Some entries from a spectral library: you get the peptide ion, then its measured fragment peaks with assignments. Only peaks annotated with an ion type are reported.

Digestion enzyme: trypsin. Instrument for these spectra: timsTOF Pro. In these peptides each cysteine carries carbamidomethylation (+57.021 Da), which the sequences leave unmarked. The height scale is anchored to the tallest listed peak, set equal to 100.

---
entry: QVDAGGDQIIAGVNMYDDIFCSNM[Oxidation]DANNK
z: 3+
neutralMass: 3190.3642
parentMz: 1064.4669
peak_list:
  - [1216.469, 100, "y10"]
  - [2194.883, 82, "y19"]
  - [884.407, 63, "b9"]
  - [909.368, 57, "y8"]
  - [1069.400, 56, "y9"]
  - [997.491, 54, "b10"]
  - [1967.744, 54, "y16"]
  - [1125.547, 47, "b12"]
  - [2307.958, 46, "y20"]
  - [1224.623, 46, "b13"]
  - [1062.428, 44, "y18 2+"]
  - [1068.529, 43, "b11"]
  - [1975.903, 42, "b19"]
  - [1338.668, 33, "b14"]
  - [375.195, 28, "y3"]
  - [2177.864, 27, "y19-NH3"]
  - [771.318, 26, "b8"]
  - [2283.003, 21, "b21"]
  - [1722.675, 20, "y14"]
  - [708.302, 17, "y6"]
  - [822.337, 17, "y7"]
  - [980.467, 16, "b10-NH3"]
  - [2122.974, 15, "b20"]
  - [927.365, 15, "y15 2+"]
  - [643.267, 15, "b7"]
  - [1051.506, 12, "b11-NH3"]
  - [891.354, 11, "y8-H2O"]
  - [561.270, 9, "y5"]
Chance of being right: 98%